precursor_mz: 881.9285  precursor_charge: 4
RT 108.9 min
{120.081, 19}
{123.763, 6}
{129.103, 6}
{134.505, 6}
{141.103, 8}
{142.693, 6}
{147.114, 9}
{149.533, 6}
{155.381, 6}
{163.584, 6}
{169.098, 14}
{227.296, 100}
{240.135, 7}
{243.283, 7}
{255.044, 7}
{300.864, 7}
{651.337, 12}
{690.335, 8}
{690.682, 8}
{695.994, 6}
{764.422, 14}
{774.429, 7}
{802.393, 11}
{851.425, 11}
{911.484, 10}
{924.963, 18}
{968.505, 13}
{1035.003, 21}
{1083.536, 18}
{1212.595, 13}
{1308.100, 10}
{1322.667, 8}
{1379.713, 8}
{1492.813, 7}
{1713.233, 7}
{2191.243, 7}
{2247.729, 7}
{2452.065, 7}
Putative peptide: APALVANHPTYNEHSVFYGPFEDGFLEEFVK
Estimated confidence: high, 90%
Modifications: none
Calculated monoisotopic mass: 3523.6725 Da
Mass error: +3.5 ppm
Explained intensity: 46%
Bonds covered: 13 of 30
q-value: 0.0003
Measured neutral mass: 3523.685 Da
Explained peaks: y1 147.11, y5 651.34, y6 764.42, y7 911.48, y8 968.51, y9 1083.54, y10 1212.60, b2 169.10, b3 240.14, b8 774.43, b16++ 851.43, b17++ 924.96, b19++ 1035.00, b19+++ 690.34, y1-H2O 129.10, a2 141.10, Imm-F 120.08

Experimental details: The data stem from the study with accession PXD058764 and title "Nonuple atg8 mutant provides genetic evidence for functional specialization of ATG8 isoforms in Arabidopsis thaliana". Organism: Arabidopsis thaliana. Sample conditions: strain: Col-0; material: seedlings, 7-day-old; extract: streptavidin pull-down of biotinylated proteins, on-bead trypsin digest. Proteins were proteolysed with trypsin. Tandem mass spectra were obtained on Orbitrap Exploris 480 by means of HCD fragmentation.